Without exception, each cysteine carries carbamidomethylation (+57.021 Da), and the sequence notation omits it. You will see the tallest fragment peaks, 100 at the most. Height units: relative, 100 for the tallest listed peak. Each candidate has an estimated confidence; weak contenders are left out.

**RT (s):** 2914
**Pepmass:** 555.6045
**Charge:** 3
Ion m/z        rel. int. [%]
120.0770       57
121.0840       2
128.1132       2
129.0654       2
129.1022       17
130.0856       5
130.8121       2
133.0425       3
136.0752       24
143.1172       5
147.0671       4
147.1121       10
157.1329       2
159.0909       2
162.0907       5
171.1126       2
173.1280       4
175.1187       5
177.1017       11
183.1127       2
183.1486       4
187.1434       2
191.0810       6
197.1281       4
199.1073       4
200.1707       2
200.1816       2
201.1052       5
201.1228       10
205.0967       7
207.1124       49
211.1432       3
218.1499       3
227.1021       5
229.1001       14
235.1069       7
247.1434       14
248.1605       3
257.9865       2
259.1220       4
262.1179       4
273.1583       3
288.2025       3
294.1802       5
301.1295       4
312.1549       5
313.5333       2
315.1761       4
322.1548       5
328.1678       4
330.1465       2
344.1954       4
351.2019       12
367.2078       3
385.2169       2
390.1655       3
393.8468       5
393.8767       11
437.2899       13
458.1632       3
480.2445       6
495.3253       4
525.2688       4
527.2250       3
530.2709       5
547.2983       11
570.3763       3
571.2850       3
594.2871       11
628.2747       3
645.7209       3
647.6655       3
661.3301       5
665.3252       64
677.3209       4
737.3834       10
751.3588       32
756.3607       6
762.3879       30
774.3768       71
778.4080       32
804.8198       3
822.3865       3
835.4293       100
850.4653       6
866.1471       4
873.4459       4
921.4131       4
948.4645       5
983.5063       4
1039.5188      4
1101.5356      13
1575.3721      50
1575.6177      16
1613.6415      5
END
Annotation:
- 129.1022: y1-H2O
- 130.0856: y1-NH3
- 136.0752: imm Y
- 147.1121: y1
- 207.1124: a2
- 235.1069: b2
- 248.1605: y2
- 328.1678: int. PMV
- 330.1465: int. TPM
- 367.2078: y3-H2O
- 385.2169: y3
- 390.1655: int. PEY
- 527.2250: int. PEYH
- 530.2709: y4-H2O
- 628.2747: int. PEYHT
- 677.3209: y5
- 756.3607: y6-H2O
- 774.3768: y6
- 873.4459: y7
- 1101.5356: y9
Sequences that fit:
- SFEVTPMVPEYHTK: 99%
Formula: C76H113N17O23S
Monoisotopic mass: 1663.7916 Da
Mass error: +0.0 ppm
Matched intensity: 25%
Bond coverage: 8 of 13
Observed mass: 1663.792 Da
Residues whose order the peaks leave open: S1-F2, E3-T5, P6-M7, E10-Y11
Likely also present: AGFGLANEGFK (2+, m/z 555.78): b2 129.0654, y2 294.1802, y3 351.2019, y4 480.2445, y5 594.2871, y6 665.3252, y7 778.4080, y8 835.4293, y10 1039.5188

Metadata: The sample is from Schistosoma mansoni. The sample: material: esophageal fragment of adult worm; time: adult, 45 days after mouse infection. Digestion of the proteins employed trypsin. Measurements were performed with Q Exactive HF as the instrument.